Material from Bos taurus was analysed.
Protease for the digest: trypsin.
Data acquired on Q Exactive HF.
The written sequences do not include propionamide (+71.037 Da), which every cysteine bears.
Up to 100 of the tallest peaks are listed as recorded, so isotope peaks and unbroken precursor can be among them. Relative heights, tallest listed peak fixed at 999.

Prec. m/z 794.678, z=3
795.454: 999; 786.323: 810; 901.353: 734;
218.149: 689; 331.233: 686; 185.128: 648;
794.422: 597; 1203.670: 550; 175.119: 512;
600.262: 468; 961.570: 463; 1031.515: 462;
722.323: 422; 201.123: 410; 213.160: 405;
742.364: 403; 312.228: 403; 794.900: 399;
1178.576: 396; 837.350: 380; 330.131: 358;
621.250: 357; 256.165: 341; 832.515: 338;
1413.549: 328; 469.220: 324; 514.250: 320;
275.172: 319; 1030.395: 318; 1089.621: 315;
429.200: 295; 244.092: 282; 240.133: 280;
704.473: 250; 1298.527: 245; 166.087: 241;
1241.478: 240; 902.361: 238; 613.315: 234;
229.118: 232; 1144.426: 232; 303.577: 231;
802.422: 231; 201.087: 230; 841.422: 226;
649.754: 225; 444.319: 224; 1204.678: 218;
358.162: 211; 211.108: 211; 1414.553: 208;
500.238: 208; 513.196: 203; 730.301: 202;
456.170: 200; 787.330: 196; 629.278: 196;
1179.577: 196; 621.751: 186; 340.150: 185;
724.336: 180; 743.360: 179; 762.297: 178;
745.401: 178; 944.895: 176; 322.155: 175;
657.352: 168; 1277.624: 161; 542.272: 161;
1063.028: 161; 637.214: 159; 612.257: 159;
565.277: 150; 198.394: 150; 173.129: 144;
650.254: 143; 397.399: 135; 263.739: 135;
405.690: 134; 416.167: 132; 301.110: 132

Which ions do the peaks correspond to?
{"175.119": "y_1", "322.155": "y_2", "469.220": "y_3", "600.262": "y_4", "786.323": "y_6", "901.353": "y_7", "1030.395": "y_8", "1144.426": "y_9", "1241.478": "y_10", "621.250": "y_10²⁺", "1298.527": "y_11", "649.754": "y_11²⁺", "1413.549": "y_12", "185.128": "b_2", "256.165": "b_3", "514.250": "b_5", "613.315": "b_6", "742.364": "b_7", "841.422": "b_8", "722.323": "y_6-CH4SO", "837.350": "y_7-CH4SO", "762.297": "y_13-H2O²⁺", "724.336": "b_7-H2O", "330.131": "internal AEE", "340.150": "internal EEV-H2O", "358.162": "internal EEV", "429.200": "internal AEEV", "456.170": "internal PNED", "513.196": "internal PNEDG", "621.751": "y_10²⁺+i", "650.254": "y_11²⁺+i", "787.330": "y_6+i", "902.361": "y_7+i", "1414.553": "y_12+i"}

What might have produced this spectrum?
ALAEEVEVQDGPNEDGEMFM(+15.99)R (confident)

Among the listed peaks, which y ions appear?
y1, y2, y3, y4, y6, y7, y8, y9, y10, y11 and y12.

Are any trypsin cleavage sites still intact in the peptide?
Zero missed sites.

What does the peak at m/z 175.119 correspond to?
Ion y_1 is the peak at m/z 175.119: the last residue (R), charge 1+.

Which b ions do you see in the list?
b2, b3, b5, b6, b7 and b8.